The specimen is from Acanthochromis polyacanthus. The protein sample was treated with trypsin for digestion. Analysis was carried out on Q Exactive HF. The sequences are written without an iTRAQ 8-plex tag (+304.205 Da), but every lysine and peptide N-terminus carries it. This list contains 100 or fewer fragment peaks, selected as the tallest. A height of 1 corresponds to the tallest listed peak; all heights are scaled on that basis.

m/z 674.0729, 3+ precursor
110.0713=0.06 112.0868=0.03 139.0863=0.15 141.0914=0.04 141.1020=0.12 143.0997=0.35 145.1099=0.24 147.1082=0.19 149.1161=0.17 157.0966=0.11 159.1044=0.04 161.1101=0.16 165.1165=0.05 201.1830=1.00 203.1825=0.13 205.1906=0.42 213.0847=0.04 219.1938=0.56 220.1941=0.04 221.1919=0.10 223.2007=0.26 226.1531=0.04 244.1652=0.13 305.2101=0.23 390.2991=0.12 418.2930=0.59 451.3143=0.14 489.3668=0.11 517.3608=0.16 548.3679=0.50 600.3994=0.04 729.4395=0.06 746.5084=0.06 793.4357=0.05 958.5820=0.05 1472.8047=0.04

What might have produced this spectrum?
{"IVM[Oxidation]ELRPDVVPK": "secure, 99%"}

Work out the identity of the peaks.
112.09 [Imm-R-NH3], 305.21 [cleaved tag], 390.30 [a1], 418.29 [b1], 451.31 [y1], 489.37 [a2], 517.36 [b2], 548.37 [y2], 600.40 [b3-CH4SO], 729.44 [b4-CH4SO], 746.51 [y4], 793.44 [b4], 958.58 [y6]

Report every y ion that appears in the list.
y1, y2, y4 and y6.

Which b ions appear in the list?
b1, b2 and b4.

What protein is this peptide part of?
Peptidyl-prolyl cis-trans isomerase (A0A3Q1FRH5), residues 20 to 31.